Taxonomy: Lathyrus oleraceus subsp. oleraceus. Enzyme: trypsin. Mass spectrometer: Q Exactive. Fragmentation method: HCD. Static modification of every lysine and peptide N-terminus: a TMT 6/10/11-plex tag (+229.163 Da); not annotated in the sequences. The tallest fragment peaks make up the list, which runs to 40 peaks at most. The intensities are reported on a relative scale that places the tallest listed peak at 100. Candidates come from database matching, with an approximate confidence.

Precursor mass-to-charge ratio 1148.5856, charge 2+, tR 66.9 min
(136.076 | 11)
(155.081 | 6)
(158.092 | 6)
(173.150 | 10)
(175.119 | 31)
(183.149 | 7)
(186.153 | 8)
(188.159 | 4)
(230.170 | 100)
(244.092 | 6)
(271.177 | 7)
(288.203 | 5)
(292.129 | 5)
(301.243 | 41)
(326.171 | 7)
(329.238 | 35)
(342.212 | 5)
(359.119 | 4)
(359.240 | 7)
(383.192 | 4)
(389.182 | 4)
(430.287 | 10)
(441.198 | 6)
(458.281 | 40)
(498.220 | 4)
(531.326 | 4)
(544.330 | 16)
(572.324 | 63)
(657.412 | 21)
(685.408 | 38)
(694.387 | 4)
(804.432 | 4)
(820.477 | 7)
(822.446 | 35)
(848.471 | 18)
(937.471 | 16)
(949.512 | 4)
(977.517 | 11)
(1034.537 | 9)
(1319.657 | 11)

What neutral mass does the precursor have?
2295.157 Da, found by subtracting 1.00728 from the m/z and multiplying the difference by 2.

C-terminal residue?
Arginine, i.e. R.

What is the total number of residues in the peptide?
Residues: 18.

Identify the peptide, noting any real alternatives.
VENLYEGPLDDQYATAIR (prob. 0.99)

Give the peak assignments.
* 136.076 = Imm-Y
* 155.081 = internal-GP
* 158.092 = y1-NH3
* 175.119 = y1
* 230.170 = intact tag
* 244.092 = internal-EN
* 271.177 = y2-NH3
* 288.203 = y2
* 292.129 = internal-QY
* 301.243 = a1
* 326.171 = internal-PLD
* 329.238 = b1
* 342.212 = y3-NH3
* 359.119 = internal-DDQ
* 359.240 = y3
* 383.192 = internal-GPLD
* 430.287 = a2
* 441.198 = internal-PLDD
* 458.281 = b2
* 531.326 = y5
* 544.330 = a3
* 572.324 = b3
* 657.412 = a4
* 685.408 = b4
* 694.387 = y6
* 804.432 = y7-H2O
* 820.477 = a5
* 822.446 = y7
* 848.471 = b5
* 937.471 = y8
* 949.512 = a6
* 977.517 = b6
* 1034.537 = b7
* 1319.657 = y12